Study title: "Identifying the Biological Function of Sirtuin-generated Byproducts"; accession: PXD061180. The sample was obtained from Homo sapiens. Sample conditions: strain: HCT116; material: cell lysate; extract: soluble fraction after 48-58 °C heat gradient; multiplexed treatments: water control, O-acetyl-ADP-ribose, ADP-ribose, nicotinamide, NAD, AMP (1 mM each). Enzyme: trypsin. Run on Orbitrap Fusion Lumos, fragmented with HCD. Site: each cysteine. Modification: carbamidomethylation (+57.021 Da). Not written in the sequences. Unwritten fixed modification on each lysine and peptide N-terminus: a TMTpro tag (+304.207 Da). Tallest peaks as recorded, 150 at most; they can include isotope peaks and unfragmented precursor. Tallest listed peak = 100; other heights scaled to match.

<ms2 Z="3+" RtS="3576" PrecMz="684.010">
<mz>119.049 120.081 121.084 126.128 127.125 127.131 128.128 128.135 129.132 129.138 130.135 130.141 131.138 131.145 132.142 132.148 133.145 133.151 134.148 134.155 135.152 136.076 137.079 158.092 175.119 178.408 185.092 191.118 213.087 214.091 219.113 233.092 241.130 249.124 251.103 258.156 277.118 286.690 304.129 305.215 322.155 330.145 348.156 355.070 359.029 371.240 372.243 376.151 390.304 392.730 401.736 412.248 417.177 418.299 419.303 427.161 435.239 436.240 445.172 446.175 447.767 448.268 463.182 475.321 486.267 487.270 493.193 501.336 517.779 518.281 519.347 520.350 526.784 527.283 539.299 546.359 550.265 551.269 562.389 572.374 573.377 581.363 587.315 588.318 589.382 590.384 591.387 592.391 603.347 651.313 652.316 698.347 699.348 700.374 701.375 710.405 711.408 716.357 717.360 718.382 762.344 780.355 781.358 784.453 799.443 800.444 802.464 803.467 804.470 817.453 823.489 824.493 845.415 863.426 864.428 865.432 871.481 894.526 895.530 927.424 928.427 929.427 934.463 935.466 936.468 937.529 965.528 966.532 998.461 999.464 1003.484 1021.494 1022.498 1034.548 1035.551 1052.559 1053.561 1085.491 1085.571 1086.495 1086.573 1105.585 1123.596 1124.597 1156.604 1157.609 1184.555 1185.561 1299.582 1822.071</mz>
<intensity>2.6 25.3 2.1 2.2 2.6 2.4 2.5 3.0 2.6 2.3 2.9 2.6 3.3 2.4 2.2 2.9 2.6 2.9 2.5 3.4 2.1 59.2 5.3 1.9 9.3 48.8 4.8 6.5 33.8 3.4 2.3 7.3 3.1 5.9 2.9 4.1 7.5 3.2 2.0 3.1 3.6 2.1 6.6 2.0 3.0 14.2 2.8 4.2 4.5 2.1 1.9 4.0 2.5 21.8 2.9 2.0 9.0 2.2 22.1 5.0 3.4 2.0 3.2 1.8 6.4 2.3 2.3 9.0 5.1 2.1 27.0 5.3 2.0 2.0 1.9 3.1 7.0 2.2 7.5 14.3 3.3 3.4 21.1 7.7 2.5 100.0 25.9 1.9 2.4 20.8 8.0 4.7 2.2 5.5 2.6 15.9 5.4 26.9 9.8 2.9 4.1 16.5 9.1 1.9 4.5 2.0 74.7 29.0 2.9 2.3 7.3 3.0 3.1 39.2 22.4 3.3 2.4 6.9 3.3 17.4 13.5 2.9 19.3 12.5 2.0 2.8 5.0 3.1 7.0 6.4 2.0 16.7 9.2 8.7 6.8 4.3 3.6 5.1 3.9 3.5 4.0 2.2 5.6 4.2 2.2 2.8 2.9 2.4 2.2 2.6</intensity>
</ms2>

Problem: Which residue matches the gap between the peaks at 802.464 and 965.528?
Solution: The gap equals 163.064 and corresponds to tyrosine (Y), which has a residue mass of 163.063.

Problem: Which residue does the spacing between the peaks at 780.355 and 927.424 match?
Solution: The difference is 147.069, which corresponds to phenylalanine (F), residue mass 147.068.

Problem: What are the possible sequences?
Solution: LTAPDYSAFETDIM(ox)R
Probability correct: 0.99
Other candidates: nothing close

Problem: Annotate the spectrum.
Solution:
- F immonium, 120.081
- F immonium isotope, 121.084
- reporter, 126.128
- reporter, 127.125
- reporter, 127.131
- reporter, 128.128
- reporter, 128.135
- reporter, 129.132
- reporter, 129.138
- reporter, 130.135
- reporter, 130.141
- reporter, 131.138
- reporter, 131.145
- reporter, 132.142
- reporter, 132.148
- reporter, 133.145
- reporter, 133.151
- reporter, 134.148
- reporter, 134.155
- reporter, 135.152
- Y immonium, 136.076
- Y immonium isotope, 137.079
- y1-NH3, 158.092
- y1, 175.119
- int PD-CO, 185.092
- int AF-CO, 191.118
- int PD, 213.087
- int PD isotope, 214.091
- int AF, 219.113
- int YS-H2O, 233.092
- int FE-CO, 249.124
- int YS, 251.103
- y2-CH4SO, 258.156
- int FE, 277.118
- tag ion, 305.215
- y2, 322.155
- int AFE-H2O, 330.145
- int AFE, 348.156
- y3-CH4SO, 371.240
- y3-CH4SO isotope, 372.243
- int PDY, 376.151
- a1, 390.304
- b1, 418.299
- b1 isotope, 419.303
- y3, 435.239
- y3 isotope, 436.240
- int PDYS, 463.182
- y4-CH4SO, 486.267
- y4-CH4SO isotope, 487.270
- int FETD, 493.193
- b2-H2O, 501.336
- b2, 519.347
- b2 isotope, 520.350
- y4, 550.265
- y4 isotope, 551.269
- a3, 562.389
- b3-H2O, 572.374
- b3-H2O isotope, 573.377
- y5-CH4SO, 587.315
- y5-CH4SO isotope, 588.318
- b3, 590.384
- b3 isotope, 591.387
- b3 2nd isotope, 592.391
- y5, 651.313
- y5 isotope, 652.316
- y6-CH4SO, 716.357
- y6-CH4SO isotope, 717.360
- y6-H2O, 762.344
- y6, 780.355
- y6 isotope, 781.358
- b5-H2O, 784.453
- b5, 802.464
- b5 isotope, 803.467
- b5 2nd isotope, 804.470
- y7-CH4SO, 863.426
- y7-CH4SO isotope, 864.428
- y7-CH4SO 2nd isotope, 865.432
- y7, 927.424
- y7 isotope, 928.427
- y7 2nd isotope, 929.427
- y8-CH4SO, 934.463
- y8-CH4SO isotope, 935.466
- y8-CH4SO 2nd isotope, 936.468
- a6, 937.529
- b6, 965.528
- b6 isotope, 966.532
- y8, 998.461
- y8 isotope, 999.464
- y9-CH4SO, 1021.494
- y9-CH4SO isotope, 1022.498
- b7-H2O, 1034.548
- b7-H2O isotope, 1035.551
- b7, 1052.559
- b7 isotope, 1053.561
- y9, 1085.491
- y9 isotope, 1086.495
- b8-H2O, 1105.585
- b8, 1123.596
- b8 isotope, 1124.597
- y10-CH4SO, 1184.555
- y10-CH4SO isotope, 1185.561
- y11-CH4SO, 1299.582

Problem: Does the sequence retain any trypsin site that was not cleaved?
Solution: No missed sites.

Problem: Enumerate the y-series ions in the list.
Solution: y1, y2, y3, y4, y5, y6, y7, y8 and y9.

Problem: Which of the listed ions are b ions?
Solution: b1, b2, b3, b5, b6, b7 and b8.

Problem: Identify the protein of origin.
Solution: Pre-mRNA-splicing factor SPF27 (BCAS2, O75934), residues 53 to 67.